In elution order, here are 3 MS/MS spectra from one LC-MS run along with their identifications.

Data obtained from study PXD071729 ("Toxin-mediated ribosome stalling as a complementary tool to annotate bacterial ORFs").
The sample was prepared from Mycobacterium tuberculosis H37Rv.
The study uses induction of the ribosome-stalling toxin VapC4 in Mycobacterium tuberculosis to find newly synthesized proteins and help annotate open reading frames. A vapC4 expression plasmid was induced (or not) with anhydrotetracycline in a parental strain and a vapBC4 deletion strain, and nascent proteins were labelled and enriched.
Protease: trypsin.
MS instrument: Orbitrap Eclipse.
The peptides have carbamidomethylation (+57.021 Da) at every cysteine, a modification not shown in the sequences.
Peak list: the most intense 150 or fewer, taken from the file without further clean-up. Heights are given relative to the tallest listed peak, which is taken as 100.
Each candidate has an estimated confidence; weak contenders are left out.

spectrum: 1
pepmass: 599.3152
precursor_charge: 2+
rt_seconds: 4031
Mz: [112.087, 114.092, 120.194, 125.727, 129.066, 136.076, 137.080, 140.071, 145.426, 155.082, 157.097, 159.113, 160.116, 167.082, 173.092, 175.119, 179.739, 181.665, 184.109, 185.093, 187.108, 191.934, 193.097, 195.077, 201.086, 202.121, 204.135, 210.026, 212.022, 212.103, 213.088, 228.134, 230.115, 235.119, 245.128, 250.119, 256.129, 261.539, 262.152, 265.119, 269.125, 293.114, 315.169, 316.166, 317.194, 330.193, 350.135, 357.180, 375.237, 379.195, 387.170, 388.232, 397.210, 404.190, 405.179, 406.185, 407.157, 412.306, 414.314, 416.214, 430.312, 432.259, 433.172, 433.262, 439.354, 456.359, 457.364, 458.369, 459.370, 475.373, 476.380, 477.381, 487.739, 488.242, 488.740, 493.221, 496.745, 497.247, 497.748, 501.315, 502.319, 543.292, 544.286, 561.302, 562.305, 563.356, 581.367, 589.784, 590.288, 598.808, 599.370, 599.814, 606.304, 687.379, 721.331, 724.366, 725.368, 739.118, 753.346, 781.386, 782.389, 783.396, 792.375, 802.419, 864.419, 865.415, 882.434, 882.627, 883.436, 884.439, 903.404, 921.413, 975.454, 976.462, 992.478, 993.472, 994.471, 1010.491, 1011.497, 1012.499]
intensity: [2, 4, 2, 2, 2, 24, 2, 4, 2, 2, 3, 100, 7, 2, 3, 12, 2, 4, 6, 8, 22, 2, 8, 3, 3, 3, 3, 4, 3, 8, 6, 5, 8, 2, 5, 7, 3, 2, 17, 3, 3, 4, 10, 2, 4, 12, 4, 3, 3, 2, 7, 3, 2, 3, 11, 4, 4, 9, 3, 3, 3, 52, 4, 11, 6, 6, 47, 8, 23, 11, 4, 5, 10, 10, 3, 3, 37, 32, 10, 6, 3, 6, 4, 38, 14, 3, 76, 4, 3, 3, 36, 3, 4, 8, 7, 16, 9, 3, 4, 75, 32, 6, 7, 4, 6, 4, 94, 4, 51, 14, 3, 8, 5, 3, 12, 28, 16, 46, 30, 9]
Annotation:
175.119: y1
317.194: y3
388.232: y4
501.315: y5
687.379: y7
397.210: b4
379.195: b4-H2O
864.419: b9-NH3
112.087: imm. R-NH3
502.319: y5 isotope
865.415: b9-NH3 isotope
Peptide candidates:
1) [-17.0265]-QLATNGELAAAR (90%)
Probably co-isolated: SVQTGYEGLSR, charge 2, m/z 598.80; its peaks: b2 187.108, y2 262.152, b3 315.169, y3 375.237, b4 416.214, y4 432.259, y5 561.302, y6 724.366, y7 781.386, y8 882.434, y9 1010.491

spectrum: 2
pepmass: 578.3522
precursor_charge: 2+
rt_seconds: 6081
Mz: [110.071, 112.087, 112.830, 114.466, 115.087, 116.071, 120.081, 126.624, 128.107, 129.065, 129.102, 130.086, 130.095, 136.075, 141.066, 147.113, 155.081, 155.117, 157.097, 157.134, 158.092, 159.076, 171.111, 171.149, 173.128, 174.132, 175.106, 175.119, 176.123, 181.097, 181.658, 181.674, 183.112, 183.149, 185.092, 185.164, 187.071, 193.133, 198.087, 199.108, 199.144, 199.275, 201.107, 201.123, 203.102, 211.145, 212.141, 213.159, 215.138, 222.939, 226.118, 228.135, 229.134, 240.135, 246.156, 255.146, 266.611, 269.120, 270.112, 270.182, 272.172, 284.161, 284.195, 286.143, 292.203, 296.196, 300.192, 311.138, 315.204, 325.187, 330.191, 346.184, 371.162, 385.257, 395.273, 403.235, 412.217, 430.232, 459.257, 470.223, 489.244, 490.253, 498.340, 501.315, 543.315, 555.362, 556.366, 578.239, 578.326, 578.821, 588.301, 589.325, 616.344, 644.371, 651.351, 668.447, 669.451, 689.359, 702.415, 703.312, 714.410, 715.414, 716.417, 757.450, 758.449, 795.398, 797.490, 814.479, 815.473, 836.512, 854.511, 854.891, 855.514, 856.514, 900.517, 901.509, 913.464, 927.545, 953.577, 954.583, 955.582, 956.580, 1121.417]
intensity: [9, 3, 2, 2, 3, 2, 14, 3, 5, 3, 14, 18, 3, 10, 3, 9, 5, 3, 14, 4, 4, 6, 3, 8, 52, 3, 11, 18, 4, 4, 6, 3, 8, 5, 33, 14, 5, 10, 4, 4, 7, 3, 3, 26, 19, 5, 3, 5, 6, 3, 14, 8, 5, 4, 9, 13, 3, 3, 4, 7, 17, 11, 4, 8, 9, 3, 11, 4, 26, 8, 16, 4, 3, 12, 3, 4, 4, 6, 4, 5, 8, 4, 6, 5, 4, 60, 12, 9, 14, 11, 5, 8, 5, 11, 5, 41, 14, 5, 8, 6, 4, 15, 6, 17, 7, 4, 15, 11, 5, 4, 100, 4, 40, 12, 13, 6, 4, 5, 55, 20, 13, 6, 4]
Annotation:
147.113: y1
315.204: y3
430.232: y4
543.315: y5
644.371: y6
757.450: y7
201.123: b2
300.192: b3
129.102: y1-H2O
130.086: y1-NH3
412.217: y4-H2O
183.112: b2-H2O
173.128: a2
174.132: a2 isotope
758.449: y7 isotope
Peptide candidates:
1) TVVVLTIDPAK (99%)
Probably co-isolated: TTVGEIGILPR, charge 2, m/z 578.34; its peaks: y1 175.119, b2 203.102, y2 272.172, y3 385.257, y4 498.340, y5 555.362, y6 668.447, y7 797.490, y8 854.511, y9 953.577

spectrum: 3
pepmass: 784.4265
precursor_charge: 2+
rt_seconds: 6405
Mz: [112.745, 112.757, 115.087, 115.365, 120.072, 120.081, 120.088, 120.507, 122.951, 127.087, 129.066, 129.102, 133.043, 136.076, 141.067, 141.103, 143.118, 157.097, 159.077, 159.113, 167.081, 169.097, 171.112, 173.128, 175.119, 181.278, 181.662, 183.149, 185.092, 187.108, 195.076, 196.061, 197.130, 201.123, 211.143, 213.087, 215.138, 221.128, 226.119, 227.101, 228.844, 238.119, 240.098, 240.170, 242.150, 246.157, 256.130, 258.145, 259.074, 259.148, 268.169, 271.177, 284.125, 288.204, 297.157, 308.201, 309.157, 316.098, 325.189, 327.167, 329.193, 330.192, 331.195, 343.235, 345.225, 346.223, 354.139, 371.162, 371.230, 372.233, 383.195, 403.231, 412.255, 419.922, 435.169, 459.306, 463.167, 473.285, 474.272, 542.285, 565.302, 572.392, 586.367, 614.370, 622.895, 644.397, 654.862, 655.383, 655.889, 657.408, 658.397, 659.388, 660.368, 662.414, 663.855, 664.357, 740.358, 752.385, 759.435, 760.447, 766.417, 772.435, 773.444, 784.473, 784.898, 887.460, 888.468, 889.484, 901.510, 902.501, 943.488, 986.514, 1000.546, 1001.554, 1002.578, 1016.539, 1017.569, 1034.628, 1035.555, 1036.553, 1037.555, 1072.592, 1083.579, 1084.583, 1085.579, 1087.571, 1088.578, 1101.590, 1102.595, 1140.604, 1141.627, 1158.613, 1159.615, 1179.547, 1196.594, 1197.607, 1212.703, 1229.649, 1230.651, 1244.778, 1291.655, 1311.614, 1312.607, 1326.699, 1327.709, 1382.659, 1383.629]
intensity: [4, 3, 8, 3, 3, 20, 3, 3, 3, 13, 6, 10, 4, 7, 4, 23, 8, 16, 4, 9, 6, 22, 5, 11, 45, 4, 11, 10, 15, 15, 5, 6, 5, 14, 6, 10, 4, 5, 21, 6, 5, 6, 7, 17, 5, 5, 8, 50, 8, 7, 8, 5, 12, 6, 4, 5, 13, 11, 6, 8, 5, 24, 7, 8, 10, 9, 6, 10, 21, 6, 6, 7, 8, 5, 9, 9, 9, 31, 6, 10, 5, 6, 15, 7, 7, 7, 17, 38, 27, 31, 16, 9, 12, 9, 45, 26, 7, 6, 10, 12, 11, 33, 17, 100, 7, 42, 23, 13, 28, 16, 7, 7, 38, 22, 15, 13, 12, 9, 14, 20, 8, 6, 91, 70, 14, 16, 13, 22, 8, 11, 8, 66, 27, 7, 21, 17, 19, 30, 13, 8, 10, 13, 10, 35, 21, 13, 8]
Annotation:
175.119: y1
288.204: y2
473.285: y4
586.367: y5
657.408: y6
772.435: y7
887.460: y8
1000.546: y9
1101.590: y10
1158.613: y11
1229.649: y12
1326.699: y13
663.855: y13++
129.066: b2
242.150: b3
271.177: y2-NH3
1083.579: y10-H2O
1140.604: y11-H2O
226.119: int PAG
268.169: int GLP
327.167: int PAGT
412.255: int IGQL
664.357: y13++ isotope
773.444: y7 isotope
888.468: y8 isotope
1001.554: y9 isotope
1084.583: y10-H2O isotope
1085.579: y10-H2O 2nd isotope
1102.595: y10 isotope
1159.615: y11 isotope
1230.651: y12 isotope
1327.709: y13 isotope
Peptide candidates:
1) AGLPAGTLDDAIGQLR (99%)
Probably co-isolated: SPADCFETALEAVR, charge 2, m/z 783.37; its peaks: b2 185.092, b3 256.130, y3 345.225, y7 759.435, y9 1035.555